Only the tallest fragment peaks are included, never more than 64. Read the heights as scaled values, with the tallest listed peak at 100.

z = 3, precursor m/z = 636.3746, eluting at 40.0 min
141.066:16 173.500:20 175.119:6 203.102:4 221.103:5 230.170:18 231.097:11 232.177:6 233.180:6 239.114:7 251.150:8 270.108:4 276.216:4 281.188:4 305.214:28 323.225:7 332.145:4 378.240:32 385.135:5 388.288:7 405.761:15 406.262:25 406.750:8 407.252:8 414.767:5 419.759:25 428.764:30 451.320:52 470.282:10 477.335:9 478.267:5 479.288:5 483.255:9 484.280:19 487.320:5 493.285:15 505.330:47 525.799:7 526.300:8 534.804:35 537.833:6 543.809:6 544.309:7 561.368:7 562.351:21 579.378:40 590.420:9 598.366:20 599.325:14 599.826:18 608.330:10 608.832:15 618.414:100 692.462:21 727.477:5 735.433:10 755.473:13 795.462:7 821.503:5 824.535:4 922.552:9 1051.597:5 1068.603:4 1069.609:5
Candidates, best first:
1. (tmtpro)-TVLHTETEIQK(tmtpro) - 0.99
Chemical formula: C72[13C]14H145N17[15N]4O26 | Precursor mass error: -0.1 ppm | Matched intensity: 75% | Bonds covered: 10 of 10 | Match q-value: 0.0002 | Protein: SMCR8-C9orf72 complex subunit (Smcr8, D3ZJR6) | Organism: Rattus norvegicus | Neutral mass: 1906.102 Da
Fragment assignments: [(203.102, "int TE-CO"), (221.103, "int HT-H2O"), (231.097, "int TE"), (239.114, "int HT"), (251.150, "int LH"), (305.214, "whole tag"), (332.145, "int TET"), (378.240, "b4^2"), (406.262, "b1"), (419.759, "b5-H2O^2"), (428.764, "b5^2"), (451.320, "y1"), (477.335, "a2"), (484.280, "b6-H2O^2"), (487.320, "b2-H2O"), (493.285, "b6^2"), (505.330, "b2"), (526.300, "y6^2"), (534.804, "b7-H2O^2"), (543.809, "b7^2"), (544.309, "b7^2 iso1"), (561.368, "y2-H2O"), (562.351, "y2-NH3"), (579.378, "y2"), (590.420, "a3"), (599.325, "b8-H2O^2"), (599.826, "b8-H2O^2 iso1"), (608.330, "b8^2"), (608.832, "b8^2 iso1"), (618.414, "b3"), (692.462, "y3"), (727.477, "a4"), (755.473, "b4"), (821.503, "y4"), (922.552, "y5"), (1051.597, "y6"), (1068.603, "b7-H2O"), (1069.609, "b7-H2O iso1")]

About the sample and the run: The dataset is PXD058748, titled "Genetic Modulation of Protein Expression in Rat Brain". The specimen is from Rattus norvegicus. Recorded for this sample: material: whole brain. The proteins underwent trypsin digestion. Measured on Orbitrap Fusion (HCD).